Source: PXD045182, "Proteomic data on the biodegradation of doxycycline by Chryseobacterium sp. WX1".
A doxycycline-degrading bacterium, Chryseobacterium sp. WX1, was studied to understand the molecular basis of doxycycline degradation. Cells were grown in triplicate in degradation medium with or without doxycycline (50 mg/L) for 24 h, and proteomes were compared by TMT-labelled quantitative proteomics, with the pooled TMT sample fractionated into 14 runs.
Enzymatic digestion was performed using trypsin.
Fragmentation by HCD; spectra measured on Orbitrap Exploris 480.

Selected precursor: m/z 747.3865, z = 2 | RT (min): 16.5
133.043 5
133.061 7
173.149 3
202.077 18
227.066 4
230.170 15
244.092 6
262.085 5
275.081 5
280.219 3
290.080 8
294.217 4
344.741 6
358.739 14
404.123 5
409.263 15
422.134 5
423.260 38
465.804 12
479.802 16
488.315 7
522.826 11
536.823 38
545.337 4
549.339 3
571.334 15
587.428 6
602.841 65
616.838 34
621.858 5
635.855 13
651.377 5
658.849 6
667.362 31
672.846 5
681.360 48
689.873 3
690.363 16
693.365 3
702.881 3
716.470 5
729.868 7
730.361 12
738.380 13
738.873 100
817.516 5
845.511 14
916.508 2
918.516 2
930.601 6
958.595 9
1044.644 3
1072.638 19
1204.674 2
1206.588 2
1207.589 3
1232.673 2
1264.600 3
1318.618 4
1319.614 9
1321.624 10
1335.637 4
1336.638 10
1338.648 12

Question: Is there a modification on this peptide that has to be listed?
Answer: Yes. To report: a TMT 6/10/11-plex tag on the N-terminus, a TMT 6/10/11-plex tag on K1 and carbamidomethylation on C6.

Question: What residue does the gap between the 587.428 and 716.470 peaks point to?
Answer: It works out to 129.042, which fits glutamate (E) (residue mass 129.043).

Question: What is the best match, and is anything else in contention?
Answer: (tmt)-K(tmt)EELNC(cam)EN - 0.99

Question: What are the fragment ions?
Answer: imm(C(cam)) = 133.04 | y1 = 133.06 | tag ion = 230.17 | y2-H2O = 244.09 | internal C(cam)E-CO = 262.09 | internal NC(cam) = 275.08 | internal C(cam)E = 290.08 | y3-H2O = 404.12 | y3 = 422.13 | b4^2+ = 479.80 | b5^2+ = 536.82 | b1 = 587.43 | b6^2+ = 616.84 | b7-NH3^2+ = 672.85 | b7^2+ = 681.36 | b2 = 716.47 | p-H2O^2+ = 738.38 | p-NH3^2+ = 738.87 | a3 = 817.52 | b3 = 845.51 | a4 = 930.60 | b4 = 958.60 | a5 = 1044.64 | b5 = 1072.64 | a6 = 1204.67 | b6 = 1232.67

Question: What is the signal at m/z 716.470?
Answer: The signal at m/z 716.470 corresponds to b2, namely the first 2 residues (KE), charge 1+.

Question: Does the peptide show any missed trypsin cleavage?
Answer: 1 left uncut: after K1.

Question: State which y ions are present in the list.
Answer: y1 and y3.